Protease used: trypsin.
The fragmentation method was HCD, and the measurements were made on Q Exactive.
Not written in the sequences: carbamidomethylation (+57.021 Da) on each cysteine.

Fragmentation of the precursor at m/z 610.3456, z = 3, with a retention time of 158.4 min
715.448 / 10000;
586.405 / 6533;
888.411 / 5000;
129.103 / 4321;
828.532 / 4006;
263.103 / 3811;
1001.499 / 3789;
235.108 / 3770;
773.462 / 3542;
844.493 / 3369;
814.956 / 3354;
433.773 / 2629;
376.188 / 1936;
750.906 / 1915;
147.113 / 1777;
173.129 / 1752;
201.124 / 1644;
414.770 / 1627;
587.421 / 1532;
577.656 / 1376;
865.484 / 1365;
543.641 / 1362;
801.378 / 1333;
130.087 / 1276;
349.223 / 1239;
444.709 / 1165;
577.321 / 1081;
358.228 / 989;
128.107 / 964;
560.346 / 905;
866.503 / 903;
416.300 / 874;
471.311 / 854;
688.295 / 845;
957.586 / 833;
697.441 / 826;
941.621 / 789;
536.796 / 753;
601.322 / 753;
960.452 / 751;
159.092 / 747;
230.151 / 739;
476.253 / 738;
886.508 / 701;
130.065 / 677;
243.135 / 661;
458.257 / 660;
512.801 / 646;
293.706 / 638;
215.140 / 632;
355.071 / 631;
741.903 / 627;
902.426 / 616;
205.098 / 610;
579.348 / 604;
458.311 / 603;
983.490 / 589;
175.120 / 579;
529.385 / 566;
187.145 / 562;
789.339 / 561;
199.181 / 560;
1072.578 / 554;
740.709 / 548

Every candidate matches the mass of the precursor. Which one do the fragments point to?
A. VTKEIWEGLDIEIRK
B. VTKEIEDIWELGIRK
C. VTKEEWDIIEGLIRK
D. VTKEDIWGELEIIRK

Candidate C. Matching the b and y ions to the spectrum gives 9 for A, 11 for B, 19 for C and 9 for D.

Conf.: almost certain, 99%
Fragment assignments:
147.11,y1
416.30,y3
529.39,y4
586.41,y5
293.71,y5^2
715.45,y6
358.23,y6^2
828.53,y7
414.77,y7^2
941.62,y8
471.31,y8^2
750.91,y12^2
814.96,y13^2
543.64,y13^3
865.48,y14^2
577.32,y14^3
201.12,b2
458.26,b4
888.41,b7
444.71,b7^2
1001.50,b8
129.10,y1-18
130.09,y1-17
697.44,y6-18
349.22,y6-18^2
741.90,y12-18^2
983.49,b8-18
173.13,a2
215.14,int. IE-28
230.15,int. TK
243.14,int. IE
159.09,immonium W
577.66,y14^3 13C